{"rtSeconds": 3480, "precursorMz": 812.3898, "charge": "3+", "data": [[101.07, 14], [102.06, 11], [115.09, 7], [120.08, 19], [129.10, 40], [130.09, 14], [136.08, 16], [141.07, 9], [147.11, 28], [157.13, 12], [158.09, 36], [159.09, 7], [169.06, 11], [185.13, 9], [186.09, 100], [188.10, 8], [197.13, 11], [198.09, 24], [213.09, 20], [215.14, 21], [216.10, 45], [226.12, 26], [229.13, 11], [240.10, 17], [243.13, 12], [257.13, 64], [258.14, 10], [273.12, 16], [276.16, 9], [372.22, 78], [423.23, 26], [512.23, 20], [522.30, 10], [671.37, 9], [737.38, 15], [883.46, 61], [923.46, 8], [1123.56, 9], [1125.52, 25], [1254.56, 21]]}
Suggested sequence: NTGIQSFITGQEEM[+15.9949]PDIADPQK, 90%
PTMs: oxidation on M14; Calculated monoisotopic mass: 2434.1322 Da; Mass error: +6.3 ppm; Cleavages seen: 6 of 21; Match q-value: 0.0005; Measured neutral mass: 2434.148 Da
Annotated peaks: 372.22 y3; 883.46 y8; 216.10 b2; 129.10 y1-18; 147.11 y1; 198.09 b2-18; 512.23 int(PDIAD); 120.08 F immonium; 273.12 b3; 130.09 y1-17; 101.07 Q immonium; 102.06 E immonium; 258.14 y2-17; 671.37 y6; 188.10 a2
Probable second peptide in the scan: NAALENSWNTVFEK, charge 2, m/z 811.90; its peaks: 186.09 b2; 257.13 b3; 276.16 y2; 423.23 y3; 522.30 y4; 737.38 y6; 923.46 y7

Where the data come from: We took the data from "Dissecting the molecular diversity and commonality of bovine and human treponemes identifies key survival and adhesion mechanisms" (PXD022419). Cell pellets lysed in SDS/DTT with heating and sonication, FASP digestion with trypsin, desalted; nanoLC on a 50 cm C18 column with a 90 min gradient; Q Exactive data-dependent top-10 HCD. Sample details: material: cell pellet. Proteins were proteolysed with trypsin. The peptides were measured on Q Exactive.